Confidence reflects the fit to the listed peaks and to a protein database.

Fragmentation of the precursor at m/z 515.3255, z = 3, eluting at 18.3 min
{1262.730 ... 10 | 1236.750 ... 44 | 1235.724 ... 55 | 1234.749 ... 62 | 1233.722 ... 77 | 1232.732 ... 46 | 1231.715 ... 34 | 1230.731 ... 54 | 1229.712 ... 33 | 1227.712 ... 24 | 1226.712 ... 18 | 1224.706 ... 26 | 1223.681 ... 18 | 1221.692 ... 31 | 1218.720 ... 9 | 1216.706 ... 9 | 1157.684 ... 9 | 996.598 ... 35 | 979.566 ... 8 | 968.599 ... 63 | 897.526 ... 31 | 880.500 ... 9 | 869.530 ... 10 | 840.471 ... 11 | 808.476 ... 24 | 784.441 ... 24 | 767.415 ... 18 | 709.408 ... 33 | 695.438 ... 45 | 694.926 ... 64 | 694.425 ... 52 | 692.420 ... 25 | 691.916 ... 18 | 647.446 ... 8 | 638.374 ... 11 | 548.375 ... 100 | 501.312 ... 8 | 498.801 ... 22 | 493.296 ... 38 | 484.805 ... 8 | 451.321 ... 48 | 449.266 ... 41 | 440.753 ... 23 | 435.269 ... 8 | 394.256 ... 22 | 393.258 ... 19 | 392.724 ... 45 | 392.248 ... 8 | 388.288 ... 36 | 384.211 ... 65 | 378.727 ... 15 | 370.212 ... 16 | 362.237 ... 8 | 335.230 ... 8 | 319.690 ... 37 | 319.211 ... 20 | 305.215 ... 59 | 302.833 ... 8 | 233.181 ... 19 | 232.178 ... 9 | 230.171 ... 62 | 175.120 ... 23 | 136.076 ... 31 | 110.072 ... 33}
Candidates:
#1 [TMTpro]-GRHEIVPK[TMTpro]	99%
Precursor mass error: +3.6 ppm
Cleavages seen: 5 of 7
Source protein: Proteasome subunit alpha type-3 (Psma3, O70435)
Position in protein: 223-230
Taxon: Mus musculus
Neutral mass: 1542.955 Da
Residues whose order the peaks leave open: R2-E4
Fragment matches: 110.072: immonium H | 305.215: cleaved tag | 319.690: b3-17^2 | 362.237: b1 | 384.211: b4-17^2 | 392.724: b4^2 | 440.753: b5-17^2 | 449.266: b5^2 | 451.321: y1 | 498.801: b6^2 | 501.312: b2-17 | 548.375: y2 | 638.374: b3-17 | 647.446: y3 | 767.415: b4-17 | 784.441: b4 | 869.530: a5 | 880.500: b5-17 | 897.526: b5 | 968.599: a6 | 979.566: b6-17 | 996.598: b6

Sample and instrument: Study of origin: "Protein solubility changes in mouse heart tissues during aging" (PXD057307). Material from Mus musculus was analysed. Sample conditions: material: heart tissue; fraction: 40. Proteins were subjected to digestion with trypsin. The instrument in this experiment was Q Exactive HF; ions were fragmented by HCD.